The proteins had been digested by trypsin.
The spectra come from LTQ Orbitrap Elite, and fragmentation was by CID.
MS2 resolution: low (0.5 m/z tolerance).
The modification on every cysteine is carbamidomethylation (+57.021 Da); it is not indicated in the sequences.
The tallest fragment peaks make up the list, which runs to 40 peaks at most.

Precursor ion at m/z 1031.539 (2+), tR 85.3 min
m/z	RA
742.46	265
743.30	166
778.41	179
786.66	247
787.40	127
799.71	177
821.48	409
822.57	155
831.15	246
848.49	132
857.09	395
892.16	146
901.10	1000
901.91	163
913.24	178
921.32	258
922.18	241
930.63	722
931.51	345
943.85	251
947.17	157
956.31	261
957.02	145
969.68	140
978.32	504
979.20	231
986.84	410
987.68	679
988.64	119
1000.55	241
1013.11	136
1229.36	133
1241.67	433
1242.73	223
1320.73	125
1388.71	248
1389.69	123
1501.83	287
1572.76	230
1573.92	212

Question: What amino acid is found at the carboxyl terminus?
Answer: Alanine (A)

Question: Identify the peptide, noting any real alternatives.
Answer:
#1 NFPNRLGTGANVFLASAELA, probability 0.99

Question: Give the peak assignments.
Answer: 821.48: y8; 1320.73: y14; 901.10: y18^2+; 742.46: b6; 1241.67: b12; 1388.71: b13; 1501.83: b14; 1572.76: b15; 930.63: b18^2+; 892.16: y18-H2O^2+; 1000.55: a10; 743.30: b6 M+1; 822.57: y8 M+1; 1242.73: b12 M+1; 1389.69: b13 M+1; 1573.92: b15 M+1

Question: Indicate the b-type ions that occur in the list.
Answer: b6, b12, b13, b14, b15 and b18.

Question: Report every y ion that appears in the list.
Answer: y8, y14 and y18.

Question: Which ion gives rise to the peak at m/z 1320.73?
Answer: m/z 1320.73 represents y14, namely the last 14 residues (GTGANVFLASAELA), charge 1+.

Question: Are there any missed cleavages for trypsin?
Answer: Uncut after R5; total 1.